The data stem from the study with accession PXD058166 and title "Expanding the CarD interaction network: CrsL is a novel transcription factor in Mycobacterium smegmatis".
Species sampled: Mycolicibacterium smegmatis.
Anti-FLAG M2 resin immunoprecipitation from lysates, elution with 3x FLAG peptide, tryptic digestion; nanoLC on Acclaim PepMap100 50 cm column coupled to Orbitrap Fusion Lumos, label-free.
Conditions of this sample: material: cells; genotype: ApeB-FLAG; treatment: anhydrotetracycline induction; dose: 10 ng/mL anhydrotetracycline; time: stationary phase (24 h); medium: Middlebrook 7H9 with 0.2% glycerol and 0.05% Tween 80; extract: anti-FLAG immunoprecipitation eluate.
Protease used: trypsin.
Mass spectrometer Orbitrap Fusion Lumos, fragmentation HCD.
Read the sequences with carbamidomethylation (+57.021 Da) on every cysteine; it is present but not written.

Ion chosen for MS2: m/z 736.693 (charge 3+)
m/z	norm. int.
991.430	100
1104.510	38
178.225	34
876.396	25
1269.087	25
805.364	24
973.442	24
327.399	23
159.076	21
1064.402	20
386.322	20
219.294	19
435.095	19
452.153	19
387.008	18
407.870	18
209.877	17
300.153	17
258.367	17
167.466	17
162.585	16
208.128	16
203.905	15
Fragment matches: 805.364 y_7 | 876.396 y_8 | 991.430 y_9 | 1104.510 y_10 | 300.153 b_3 | 159.076 a_2
Proposed peptide: DAIQEYLSALIDADDETVAR
Reliability: 90%
Modified residues: none | Theoretical neutral mass: 2207.0594 Da | Share of listed intensity explained: 40% | Cleavages seen: 5 of 19